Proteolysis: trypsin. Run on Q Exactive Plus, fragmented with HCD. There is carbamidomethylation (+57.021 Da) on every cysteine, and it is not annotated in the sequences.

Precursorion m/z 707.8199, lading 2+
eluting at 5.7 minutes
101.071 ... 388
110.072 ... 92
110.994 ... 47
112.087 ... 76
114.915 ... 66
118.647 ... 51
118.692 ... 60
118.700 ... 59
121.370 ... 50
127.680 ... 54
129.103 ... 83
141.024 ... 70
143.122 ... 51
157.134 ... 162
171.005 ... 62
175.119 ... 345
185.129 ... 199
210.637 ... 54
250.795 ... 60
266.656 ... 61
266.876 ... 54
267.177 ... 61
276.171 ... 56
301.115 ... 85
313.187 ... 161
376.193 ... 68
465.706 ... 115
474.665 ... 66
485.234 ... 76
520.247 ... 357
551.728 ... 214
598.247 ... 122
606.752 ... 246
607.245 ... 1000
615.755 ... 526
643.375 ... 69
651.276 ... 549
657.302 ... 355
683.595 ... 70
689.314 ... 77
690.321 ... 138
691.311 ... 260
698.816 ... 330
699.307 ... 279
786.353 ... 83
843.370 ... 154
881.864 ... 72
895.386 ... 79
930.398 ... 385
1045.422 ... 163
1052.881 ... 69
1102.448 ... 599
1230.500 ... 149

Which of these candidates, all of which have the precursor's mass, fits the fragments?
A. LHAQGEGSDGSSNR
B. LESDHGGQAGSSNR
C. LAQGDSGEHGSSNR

Answer C: LAQGDSGEHGSSNR.

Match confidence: 0.99
Fragment matches:
  175.119 y1
  376.193 y3
  520.247 y5
  657.302 y6
  786.353 y7
  843.370 y8
  930.398 y9
  465.706 y9(2+)
  1045.422 y10
  1102.448 y11
  551.728 y11(2+)
  1230.500 y12
  615.755 y12(2+)
  651.276 y13(2+)
  185.129 b2
  313.187 b3
  485.234 b5
  895.386 b9
  606.752 y12-H2O(2+)
  607.245 y12-NH3(2+)
  157.134 a2
  698.816 precursor-H2O(2+)
  699.307 precursor-NH3(2+)
  301.115 int QGD
  101.071 imm Q
  110.072 imm H
  112.087 imm R-NH3